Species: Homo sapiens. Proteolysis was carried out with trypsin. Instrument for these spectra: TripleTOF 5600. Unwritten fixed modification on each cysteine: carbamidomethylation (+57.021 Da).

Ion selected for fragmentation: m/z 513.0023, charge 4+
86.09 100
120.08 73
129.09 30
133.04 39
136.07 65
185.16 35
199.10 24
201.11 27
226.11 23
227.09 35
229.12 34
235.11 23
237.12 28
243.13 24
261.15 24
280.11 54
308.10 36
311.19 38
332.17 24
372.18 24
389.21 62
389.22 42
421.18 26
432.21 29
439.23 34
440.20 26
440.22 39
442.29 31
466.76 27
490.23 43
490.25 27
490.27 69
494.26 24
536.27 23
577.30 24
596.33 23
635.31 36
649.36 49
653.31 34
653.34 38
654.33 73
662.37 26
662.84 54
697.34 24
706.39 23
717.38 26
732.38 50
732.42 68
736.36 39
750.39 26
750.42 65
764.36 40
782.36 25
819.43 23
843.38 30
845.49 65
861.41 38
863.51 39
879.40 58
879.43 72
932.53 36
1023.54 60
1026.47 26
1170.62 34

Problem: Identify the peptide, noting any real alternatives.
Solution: ITHSPLTICFPEYTGANK
Conf.: high, 99%
Also possible: -

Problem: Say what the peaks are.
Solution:
- y5-NH3^2, 237.12
- y4, 389.21
- b4, 439.23
- y8^2, 440.22
- y5, 490.27
- b5, 536.27
- y6-H2O, 635.31
- b6, 649.36
- y6, 653.31
- int(PLTICF), 732.38
- b7, 750.42
- y7-H2O, 764.36
- y7, 782.36
- b8-H2O, 845.49
- y8-H2O, 861.41
- b8, 863.51
- y8, 879.43
- b9, 1023.54
- y9, 1026.47
- b10, 1170.62

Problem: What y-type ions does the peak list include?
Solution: y4, y5, y6, y7, y8 and y9.